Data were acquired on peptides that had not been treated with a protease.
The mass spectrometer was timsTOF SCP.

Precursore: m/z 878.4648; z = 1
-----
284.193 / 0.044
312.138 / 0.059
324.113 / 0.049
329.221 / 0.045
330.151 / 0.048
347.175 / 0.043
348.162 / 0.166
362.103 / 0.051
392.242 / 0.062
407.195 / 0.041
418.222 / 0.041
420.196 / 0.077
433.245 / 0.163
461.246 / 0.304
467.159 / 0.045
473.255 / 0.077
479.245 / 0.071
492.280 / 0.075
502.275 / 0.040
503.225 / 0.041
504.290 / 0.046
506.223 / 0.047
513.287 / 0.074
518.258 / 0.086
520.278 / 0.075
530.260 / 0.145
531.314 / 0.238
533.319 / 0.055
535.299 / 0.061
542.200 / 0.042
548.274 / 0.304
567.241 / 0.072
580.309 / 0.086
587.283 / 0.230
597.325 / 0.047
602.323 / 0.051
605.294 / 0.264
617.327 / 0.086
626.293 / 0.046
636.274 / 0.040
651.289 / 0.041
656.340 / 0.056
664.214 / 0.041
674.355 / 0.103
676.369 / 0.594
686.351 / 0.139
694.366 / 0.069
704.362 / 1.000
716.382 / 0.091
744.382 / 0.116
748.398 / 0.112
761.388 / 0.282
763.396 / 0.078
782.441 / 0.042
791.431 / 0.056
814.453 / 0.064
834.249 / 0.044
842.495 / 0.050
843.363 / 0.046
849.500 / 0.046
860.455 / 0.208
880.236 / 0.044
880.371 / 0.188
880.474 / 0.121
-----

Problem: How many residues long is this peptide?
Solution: 9 residues.

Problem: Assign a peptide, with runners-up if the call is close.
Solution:
* SPYLSGVGV [very high]

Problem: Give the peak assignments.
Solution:
b3	348.162
y5	418.222
a4	433.245
b4	461.246
PYLSG internal	518.258
a5	520.278
b5-H2O	530.260
y6	531.314
b5	548.274
b6-H2O	587.283
b6	605.294
PYLSGV internal	617.327
y7-H2O	676.369
b7-H2O	686.351
y7	694.366
b7	704.362
b8	761.388
y8	791.431
p-H2O	860.455